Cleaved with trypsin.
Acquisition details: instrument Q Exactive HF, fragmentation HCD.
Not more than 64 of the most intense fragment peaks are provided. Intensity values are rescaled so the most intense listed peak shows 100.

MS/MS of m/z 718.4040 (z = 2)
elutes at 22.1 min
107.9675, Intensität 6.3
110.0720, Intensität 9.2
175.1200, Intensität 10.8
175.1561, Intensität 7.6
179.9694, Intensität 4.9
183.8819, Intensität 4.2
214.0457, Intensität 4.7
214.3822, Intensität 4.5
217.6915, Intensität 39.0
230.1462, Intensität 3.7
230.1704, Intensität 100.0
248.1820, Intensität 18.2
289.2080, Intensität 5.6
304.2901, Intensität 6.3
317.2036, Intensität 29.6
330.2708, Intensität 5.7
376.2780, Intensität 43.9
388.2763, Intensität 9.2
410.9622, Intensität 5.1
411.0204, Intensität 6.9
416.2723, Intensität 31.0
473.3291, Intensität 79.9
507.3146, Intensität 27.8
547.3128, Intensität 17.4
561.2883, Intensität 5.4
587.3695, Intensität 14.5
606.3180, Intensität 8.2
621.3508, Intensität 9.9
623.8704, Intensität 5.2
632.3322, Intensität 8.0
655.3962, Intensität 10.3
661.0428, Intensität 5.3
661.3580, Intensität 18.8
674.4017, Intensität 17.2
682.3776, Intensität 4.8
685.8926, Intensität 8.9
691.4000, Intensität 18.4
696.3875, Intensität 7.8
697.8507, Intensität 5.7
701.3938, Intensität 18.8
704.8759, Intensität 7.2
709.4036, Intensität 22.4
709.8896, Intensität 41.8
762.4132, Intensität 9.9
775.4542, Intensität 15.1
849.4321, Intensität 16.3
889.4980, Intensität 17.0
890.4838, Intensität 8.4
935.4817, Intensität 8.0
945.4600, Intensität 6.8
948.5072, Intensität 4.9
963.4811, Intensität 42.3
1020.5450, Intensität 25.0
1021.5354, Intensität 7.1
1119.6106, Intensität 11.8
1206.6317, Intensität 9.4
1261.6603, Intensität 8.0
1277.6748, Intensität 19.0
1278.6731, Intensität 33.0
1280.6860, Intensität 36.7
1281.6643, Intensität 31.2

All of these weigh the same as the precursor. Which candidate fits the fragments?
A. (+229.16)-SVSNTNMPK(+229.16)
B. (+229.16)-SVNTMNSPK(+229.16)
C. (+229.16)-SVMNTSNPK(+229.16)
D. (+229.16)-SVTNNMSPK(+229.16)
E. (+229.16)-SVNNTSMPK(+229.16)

C, sequence (+229.16)-SVMNTSNPK(+229.16). Count of matched b and y ions: 7 for A, 9 for B, 15 for C, 8 for D and 8 for E.

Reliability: 99%
Annotated peaks: 230.1704 intact tag; 289.2080 a1; 317.2036 b1; 376.2780 y1; 388.2763 a2; 416.2723 b2; 473.3291 y2; 547.3128 b3; 587.3695 y3; 661.3580 b4; 674.4017 y4; 709.4036 parent-H2O^2; 709.8896 parent-NH3^2; 762.4132 b5; 775.4542 y5; 849.4321 b6; 889.4980 y6; 935.4817 a7; 945.4600 b7-H2O; 963.4811 b7; 1020.5450 y7; 1119.6106 y8